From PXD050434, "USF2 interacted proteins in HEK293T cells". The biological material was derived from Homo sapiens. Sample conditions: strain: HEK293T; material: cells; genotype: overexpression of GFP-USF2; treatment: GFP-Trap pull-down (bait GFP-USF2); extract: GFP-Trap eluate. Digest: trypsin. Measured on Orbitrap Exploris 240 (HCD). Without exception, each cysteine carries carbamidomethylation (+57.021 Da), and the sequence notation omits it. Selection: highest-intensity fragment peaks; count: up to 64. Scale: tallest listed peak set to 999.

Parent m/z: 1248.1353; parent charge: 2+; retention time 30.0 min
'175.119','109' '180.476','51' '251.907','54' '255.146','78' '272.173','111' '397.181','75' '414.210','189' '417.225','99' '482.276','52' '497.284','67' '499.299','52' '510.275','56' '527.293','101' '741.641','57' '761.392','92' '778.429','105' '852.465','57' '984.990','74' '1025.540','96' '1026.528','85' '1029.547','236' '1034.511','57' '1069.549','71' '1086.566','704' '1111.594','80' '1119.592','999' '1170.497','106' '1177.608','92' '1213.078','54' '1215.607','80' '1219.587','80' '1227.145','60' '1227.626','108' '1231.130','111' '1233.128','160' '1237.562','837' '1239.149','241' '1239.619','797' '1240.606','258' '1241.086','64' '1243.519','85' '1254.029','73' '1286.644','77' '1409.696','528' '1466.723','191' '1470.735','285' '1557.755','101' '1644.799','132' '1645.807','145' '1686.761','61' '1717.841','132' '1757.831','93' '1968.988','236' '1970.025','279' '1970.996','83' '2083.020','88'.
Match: AADRLPNLSSPSAEGPPGPPSGPAPR
Estimated probability: 99%
Lower-ranked matches: none found
Explained intensity: 66%
From protein: Target of Myb1 membrane trafficking protein (TOM1, O60784)
Observed mass: 2494.256 Da
Explained peaks: y1 175.119; y2-NH3 255.146; y2 272.173; b4-NH3 397.181; b4 414.210; internal DRLP 482.276; y5 497.284; a5 499.299; b5-NH3 510.275; b5 527.293; y8-NH3 761.392; y8 778.429; y21^2 984.990; b10 1025.540; y11 1029.547; y12-NH3 1069.549; y12 1086.566; y23^2 1119.592; y13 1215.607; prec-H2O^2 1239.149; prec-NH3^2 1239.619; y14 1286.644; b14 1409.696; b15 1466.723; y16 1470.735; y17 1557.755; y18 1644.799; y18 iso1 1645.807; b18 1717.841; y21 1968.988